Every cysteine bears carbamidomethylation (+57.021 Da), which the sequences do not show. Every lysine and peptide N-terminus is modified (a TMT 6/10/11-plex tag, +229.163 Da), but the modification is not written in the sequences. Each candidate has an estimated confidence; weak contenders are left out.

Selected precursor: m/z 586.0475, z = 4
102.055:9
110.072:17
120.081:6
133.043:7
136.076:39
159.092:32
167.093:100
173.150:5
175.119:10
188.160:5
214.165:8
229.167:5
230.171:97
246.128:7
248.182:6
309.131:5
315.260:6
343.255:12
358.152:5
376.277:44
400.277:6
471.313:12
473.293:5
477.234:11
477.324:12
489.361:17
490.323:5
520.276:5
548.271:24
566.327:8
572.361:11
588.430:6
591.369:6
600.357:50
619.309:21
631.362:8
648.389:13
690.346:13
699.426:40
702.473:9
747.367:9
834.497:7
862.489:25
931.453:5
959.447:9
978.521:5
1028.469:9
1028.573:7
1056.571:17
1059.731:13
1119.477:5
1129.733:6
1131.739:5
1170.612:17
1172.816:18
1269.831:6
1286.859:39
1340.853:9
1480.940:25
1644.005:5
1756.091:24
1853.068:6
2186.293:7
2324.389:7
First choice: SCAAAGTECLISGWGNTK
Confidence: near certain, 99%
Elemental formula: C93[13C]8H163N25[15N]2O32S2
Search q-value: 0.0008
Observed mass: 2340.161 Da
Residues whose order the peaks leave open: S1-C2, T7-I11, S12-W14
Assignments:
102.055:9 "imm. E"
110.072:17 "?"
120.081:6 "?"
133.043:7 "imm. C(cam)"
136.076:39 "?"
159.092:32 "imm. W"
167.093:100 "?"
173.150:5 "?"
175.119:10 "?"
188.160:5 "?"
214.165:8 "?"
229.167:5 "?"
230.171:97 "cleaved tag"
246.128:7 "?"
248.182:6 "?"
309.131:5 "?"
315.260:6 "?"
343.255:12 "?"
358.152:5 "int WGN"
376.277:44 "y1"
400.277:6 "?"
471.313:12 "?"
473.293:5 "?"
477.234:11 "b2"
477.324:12 "y2"
489.361:17 "?"
490.323:5 "?"
520.276:5 "a3"
548.271:24 "b3"
566.327:8 "?"
572.361:11 "?"
588.430:6 "?"
591.369:6 "y3"
600.357:50 "?"
619.309:21 "b4"
631.362:8 "y4-NH3"
648.389:13 "y4"
690.346:13 "b5"
699.426:40 "?"
702.473:9 "?"
747.367:9 "b6"
834.497:7 "?"
862.489:25 "?"
931.453:5 "?"
959.447:9 "b8-H2O"
978.521:5 "y7"
1028.469:9 "?"
1028.573:7 "?"
1056.571:17 "?"
1059.731:13 "?"
1119.477:5 "b9-H2O"
1129.733:6 "?"
1131.739:5 "?"
1170.612:17 "?"
1172.816:18 "?"
1269.831:6 "?"
1286.859:39 "?"
1340.853:9 "?"
1480.940:25 "?"
1644.005:5 "?"
1756.091:24 "?"
1853.068:6 "?"
2186.293:7 "?"
2324.389:7 "?"

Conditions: Source organism: Homo sapiens. The digest was prepared with trypsin. Spectra were acquired on Q Exactive HF-X. Processing: isotope clusters collapsed and converted to charge 1; other peaks left as measured.